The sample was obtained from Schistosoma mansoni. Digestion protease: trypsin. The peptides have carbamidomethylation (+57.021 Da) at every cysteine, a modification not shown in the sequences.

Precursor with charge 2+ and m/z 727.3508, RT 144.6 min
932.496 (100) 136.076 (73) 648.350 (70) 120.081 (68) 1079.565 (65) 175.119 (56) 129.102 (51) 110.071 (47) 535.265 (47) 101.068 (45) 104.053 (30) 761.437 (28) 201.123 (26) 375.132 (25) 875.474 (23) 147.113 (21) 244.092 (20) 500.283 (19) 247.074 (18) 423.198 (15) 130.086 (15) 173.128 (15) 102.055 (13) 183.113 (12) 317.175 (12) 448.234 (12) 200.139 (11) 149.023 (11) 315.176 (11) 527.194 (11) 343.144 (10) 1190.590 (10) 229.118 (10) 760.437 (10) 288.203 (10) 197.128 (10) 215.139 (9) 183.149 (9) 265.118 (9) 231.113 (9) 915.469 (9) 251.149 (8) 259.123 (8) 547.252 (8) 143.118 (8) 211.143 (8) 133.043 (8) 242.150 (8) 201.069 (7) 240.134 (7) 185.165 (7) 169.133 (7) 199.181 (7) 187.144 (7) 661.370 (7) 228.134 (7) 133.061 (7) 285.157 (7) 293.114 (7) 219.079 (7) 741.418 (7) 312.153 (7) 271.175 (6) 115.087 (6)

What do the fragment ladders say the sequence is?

The precursor has m/z 727.3508 and charge 2+, which gives a neutral mass of 1452.687 Da.

y ions in order from the C-terminus, measured from water plus a proton (19.018):
y1 175.119: +156.101 = R
y2 288.203: +113.084 = L/I
y3 448.234: +160.031 = C(+57.02)
y4 535.265: +87.031 = S
y5 648.350: +113.085 = L/I
y6 761.437: +113.087 = L/I
y7 875.474: +114.037 = N
y8 932.496: +57.022 = G
y9 1079.565: +147.069 = F
Intact peptide (MH+) less the final y ion: 374.13 = a gap of unknown composition

Starting from a proton (1.007), the b series reads from the N-terminus:
b2 247.074: +246.067 = maybe D + M; order not shown
b3 375.132: +128.058 = Q

What the steps support is {246.067}QFGNLLSCLR; they leave the rest open. L stands for leucine or isoleucine, which have the same mass.

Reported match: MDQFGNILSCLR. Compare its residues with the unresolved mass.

246.067 Da is MD, whose residues add up to 246.067.
Whole peptide: calculated 1452.685 Da, measured 1452.687.

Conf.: 0.99
Assigned peaks: 175.119 [y1]; 288.203 [y2]; 448.234 [y3]; 535.265 [y4]; 648.350 [y5]; 761.437 [y6]; 875.474 [y7]; 932.496 [y8]; 1079.565 [y9]; 247.074 [b2]; 375.132 [b3]; 271.175 [y2-NH3]; 915.469 [y8-NH3]; 1190.590 [y10-NH3]; 219.079 [a2]; 173.128 [int. LS-CO]; 183.113 [int. LS-H2O]; 200.139 [int. NI-CO]; 201.123 [int. LS]; 228.134 [int. NI]; 244.092 [int. DQ]; 285.157 [int. GNI]; 104.053 [imm(M)]; 120.081 [imm(F)]; 133.043 [imm(C(cam))]